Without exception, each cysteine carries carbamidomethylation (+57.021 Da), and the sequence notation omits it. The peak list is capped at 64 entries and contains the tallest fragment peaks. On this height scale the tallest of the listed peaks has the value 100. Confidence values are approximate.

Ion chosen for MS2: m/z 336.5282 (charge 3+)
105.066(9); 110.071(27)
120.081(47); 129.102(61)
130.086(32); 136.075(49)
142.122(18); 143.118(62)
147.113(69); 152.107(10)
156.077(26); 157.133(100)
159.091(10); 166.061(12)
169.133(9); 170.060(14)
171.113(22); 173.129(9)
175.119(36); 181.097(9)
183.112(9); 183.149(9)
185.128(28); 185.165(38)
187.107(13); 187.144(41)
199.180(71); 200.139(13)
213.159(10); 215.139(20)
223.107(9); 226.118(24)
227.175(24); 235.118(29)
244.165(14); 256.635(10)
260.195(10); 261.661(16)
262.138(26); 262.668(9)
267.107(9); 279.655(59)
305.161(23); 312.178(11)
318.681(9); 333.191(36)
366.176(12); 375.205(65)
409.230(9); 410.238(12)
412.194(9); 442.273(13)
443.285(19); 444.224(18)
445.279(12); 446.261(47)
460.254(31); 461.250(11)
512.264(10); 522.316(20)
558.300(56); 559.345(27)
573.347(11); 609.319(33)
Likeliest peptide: ALLTPHPMK
Certainty: 98%
Competing matches: none in contention
Chemical formula: C46H78N12O11S | Error: -0.6 ppm | Backbone bonds with an ion: 5 of 8 | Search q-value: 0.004 | Observed mass: 1006.563 Da | Residues whose order the peaks leave open: A1-L2, L3-T4, P7-M8
Identified fragments:
157.133	a2
147.113	y1
375.205	y3
129.102	y1-H2O
609.319	y5
130.086	y1-NH3
460.254	y8-NH3++
185.128	b2
110.071	imm. H
305.161	y5++
256.635	y4++
512.264	y4

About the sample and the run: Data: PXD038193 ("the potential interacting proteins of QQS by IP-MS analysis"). The analysed material came from Arabidopsis thaliana. The sample: material: anthers; time: flower stage 12-15; genotype: QQS overexpression (35S:QQS-Flag); extract: anti-FLAG immunoprecipitation. The proteins underwent trypsin digestion. Peptides were fragmented with HCD and the spectra were recorded on LTQ.